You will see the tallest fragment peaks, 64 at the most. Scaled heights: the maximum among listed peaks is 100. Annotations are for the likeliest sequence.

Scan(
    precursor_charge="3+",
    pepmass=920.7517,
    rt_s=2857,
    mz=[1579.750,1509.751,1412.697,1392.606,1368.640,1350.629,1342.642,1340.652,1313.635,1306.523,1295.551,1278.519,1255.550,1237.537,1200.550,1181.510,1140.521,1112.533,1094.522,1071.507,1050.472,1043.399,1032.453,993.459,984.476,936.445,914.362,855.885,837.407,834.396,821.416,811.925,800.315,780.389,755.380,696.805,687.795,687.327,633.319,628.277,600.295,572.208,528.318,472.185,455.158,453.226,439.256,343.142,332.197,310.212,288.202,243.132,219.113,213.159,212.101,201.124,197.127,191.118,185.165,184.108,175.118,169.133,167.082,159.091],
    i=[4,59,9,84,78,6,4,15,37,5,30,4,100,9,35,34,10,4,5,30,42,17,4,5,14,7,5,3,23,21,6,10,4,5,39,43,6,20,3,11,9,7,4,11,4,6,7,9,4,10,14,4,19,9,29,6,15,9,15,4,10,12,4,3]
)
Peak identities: y1 +R 175.12; y3 +FM 453.23; y4 +F 600.30; y5 +S 687.33; y6 +F 834.40; y8 +ES 1050.47; y9 +M 1181.51; y10 +N 1295.55; y11 +P 1392.61; y11(2+) 696.81; b2 +VI 213.16; b7 821.42; b8 +D 936.45; b9 +G 993.46; b10 +F 1140.52; b11 +D 1255.55; b11(2+) 628.28; b12 +I 1368.64; b14 +PN 1579.75; b15(2+) +M 855.89; y8-18 1032.45; y10-17 1278.52; y11-18(2+) 687.80; b11-18 1237.54; b12-18 1350.63; a2 185.17; a10 1112.53; a12 1340.65; int. PN-28 184.11; int. PN 212.10; int. IE 243.13; int. PNM 343.14; int. PNME 472.19
Peptide: VIENLDHDGFDIPNMESFSFFMR - 99%
PTMs: none
Calculated mass: 2759.2360 Da
Cleavages seen: 15 of 22
Residues whose order the peaks leave open: V1-I2, E3-H7, E16-S17, F21-M22

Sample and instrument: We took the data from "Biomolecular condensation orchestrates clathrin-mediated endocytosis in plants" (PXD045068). Biological source: Arabidopsis thaliana. Sample details: strain: PSB-D; material: cell suspension culture. Enzyme used for proteolysis: trypsin. Instrument: Q Exactive.